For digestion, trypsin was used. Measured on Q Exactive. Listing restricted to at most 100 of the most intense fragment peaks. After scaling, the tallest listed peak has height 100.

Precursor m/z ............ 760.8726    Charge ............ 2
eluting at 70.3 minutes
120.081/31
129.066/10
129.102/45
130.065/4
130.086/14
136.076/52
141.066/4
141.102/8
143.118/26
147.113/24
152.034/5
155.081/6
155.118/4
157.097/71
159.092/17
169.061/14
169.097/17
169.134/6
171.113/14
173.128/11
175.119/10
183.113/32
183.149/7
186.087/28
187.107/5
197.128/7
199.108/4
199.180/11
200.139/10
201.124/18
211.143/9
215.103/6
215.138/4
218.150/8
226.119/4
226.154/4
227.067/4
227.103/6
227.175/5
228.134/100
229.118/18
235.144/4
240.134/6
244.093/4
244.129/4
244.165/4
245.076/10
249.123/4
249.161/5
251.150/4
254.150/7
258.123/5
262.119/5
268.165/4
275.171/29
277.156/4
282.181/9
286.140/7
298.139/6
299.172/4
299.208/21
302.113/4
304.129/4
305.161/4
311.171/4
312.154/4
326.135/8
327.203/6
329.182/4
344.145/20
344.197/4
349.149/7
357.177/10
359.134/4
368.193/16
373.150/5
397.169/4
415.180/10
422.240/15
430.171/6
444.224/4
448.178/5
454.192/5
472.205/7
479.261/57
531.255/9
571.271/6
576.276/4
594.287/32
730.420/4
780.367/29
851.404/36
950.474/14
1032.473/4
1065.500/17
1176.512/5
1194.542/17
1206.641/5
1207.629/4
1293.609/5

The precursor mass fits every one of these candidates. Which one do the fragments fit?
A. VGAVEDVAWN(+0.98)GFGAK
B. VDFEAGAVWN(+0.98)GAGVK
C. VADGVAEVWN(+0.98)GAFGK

VGAVEDVAWN(+0.98)GFGAK, labeled A.

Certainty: 99%
Fragment annotation: 120.081 (imm F), 129.066 (internal-GA), 129.102 (a2), 130.086 (y1-NH3), 143.118 (internal-AV-CO), 147.113 (y1), 157.097 (b2), 159.092 (imm W), 171.113 (internal-AV), 187.107 (internal-DV-CO), 200.139 (a3), 201.124 (y2-NH3), 215.103 (internal-DV), 218.150 (y2), 227.067 (internal-ED-H2O), 228.134 (b3), 229.118 (internal-VE), 245.076 (internal-ED), 258.123 (internal-AW), 262.119 (internal-GFG), 275.171 (y3), 286.140 (internal-DVA), 299.208 (a4), 302.113 (internal-WN(+0.98)), 326.135 (internal-VED-H2O), 327.203 (b4), 344.145 (internal-VED), 357.177 (internal-GAVE), 359.134 (internal-WN(+0.98)G), 373.150 (internal-AWN(+0.98)), 415.180 (internal-AVED), 422.240 (y4), 430.171 (internal-AWN(+0.98)G), 479.261 (y5), 571.271 (b6), 594.287 (y6), 780.367 (y7), 851.404 (y8), 950.474 (y9), 1065.500 (y10), 1194.542 (y11), 1293.609 (y12)